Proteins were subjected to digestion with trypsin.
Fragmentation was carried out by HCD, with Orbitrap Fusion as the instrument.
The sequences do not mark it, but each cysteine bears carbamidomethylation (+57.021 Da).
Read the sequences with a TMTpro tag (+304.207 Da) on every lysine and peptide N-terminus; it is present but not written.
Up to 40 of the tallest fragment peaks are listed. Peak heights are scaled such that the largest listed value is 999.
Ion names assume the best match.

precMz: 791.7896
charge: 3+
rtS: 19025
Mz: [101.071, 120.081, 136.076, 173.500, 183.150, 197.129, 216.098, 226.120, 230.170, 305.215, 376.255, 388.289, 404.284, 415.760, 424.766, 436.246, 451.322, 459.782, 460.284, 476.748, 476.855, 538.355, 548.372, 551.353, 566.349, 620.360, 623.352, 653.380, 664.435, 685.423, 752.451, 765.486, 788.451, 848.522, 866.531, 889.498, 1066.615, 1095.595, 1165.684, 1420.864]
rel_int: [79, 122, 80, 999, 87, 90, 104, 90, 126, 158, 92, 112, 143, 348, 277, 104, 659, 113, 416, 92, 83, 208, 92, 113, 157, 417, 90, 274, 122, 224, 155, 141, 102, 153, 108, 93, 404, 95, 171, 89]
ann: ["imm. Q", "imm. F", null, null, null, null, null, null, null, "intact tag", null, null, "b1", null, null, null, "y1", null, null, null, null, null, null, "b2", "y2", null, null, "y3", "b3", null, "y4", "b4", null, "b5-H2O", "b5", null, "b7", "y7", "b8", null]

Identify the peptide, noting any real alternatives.
VFLTTAEVISQQVSDK
Confidence in the match: 99%
Alternatives: nothing close

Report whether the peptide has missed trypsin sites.
The peptide contains none.